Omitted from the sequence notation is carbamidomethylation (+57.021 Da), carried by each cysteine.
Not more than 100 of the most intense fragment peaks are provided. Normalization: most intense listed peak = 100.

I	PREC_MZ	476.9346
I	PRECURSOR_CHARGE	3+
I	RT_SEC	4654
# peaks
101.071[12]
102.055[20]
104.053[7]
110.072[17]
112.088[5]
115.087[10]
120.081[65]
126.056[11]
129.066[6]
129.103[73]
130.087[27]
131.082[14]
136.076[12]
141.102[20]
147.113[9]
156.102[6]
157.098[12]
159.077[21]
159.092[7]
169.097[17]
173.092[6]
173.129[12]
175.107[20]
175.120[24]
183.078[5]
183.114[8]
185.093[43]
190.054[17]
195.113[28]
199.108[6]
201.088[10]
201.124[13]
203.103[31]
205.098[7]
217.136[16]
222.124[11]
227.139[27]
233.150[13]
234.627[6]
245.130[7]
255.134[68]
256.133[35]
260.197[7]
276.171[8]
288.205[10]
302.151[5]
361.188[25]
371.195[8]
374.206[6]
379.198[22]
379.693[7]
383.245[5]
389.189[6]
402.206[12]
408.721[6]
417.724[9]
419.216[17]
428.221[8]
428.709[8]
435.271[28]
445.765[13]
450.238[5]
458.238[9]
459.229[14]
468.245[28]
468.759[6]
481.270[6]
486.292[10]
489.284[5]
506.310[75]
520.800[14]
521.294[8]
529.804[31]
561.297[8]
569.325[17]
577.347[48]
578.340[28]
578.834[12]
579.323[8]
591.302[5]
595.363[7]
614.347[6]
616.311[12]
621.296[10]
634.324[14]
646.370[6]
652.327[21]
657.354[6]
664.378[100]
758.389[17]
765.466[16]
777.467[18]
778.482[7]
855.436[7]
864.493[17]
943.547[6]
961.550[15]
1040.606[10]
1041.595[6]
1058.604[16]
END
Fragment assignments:
y1 175.120
y2 288.205
y3 435.271
y4 506.310
y5 577.347
y6 664.378
y7 777.467
y8 864.493
y9 961.550
y9^2 481.270
y10 1058.604
y10^2 529.804
y11^2 578.340
b2 203.103
b4 371.195
b5 468.245
b7 652.327
y4-NH3 489.284
y6-H2O 646.370
y9-H2O 943.547
y10-H2O 1040.606
y10-H2O^2 520.800
y10-NH3^2 521.294
y11-H2O^2 569.325
b2-H2O 185.093
b3-H2O 256.133
b5-H2O 450.238
b7-H2O 634.324
a2 175.107
int. SA-CO 131.082
int. AP-CO 141.102
int. SA 159.077
int. AP 169.097
int. TA 173.092
int. SL-CO 173.129
int. SL-H2O 183.114
int. PP 195.113
int. SL 201.124
int. PPPS 379.198
imm. R-NH3 112.088
imm. F 120.081
Candidate: TTAPPPSLSAAFLR
Confidence: 0.99
Chemical formula: C65H105N17O19; Precursor mass error: +3.3 ppm; Explained intensity: 56%; Measured neutral mass: 1427.782 Da

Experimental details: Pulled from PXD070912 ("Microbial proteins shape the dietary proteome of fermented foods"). Conditions of this sample: material: tempeh; extract: SDS lysate, S-Trap tryptic peptides. The peptides result from digestion with trypsin. Note that the data were acquired on Orbitrap Exploris 480 with HCD fragmentation.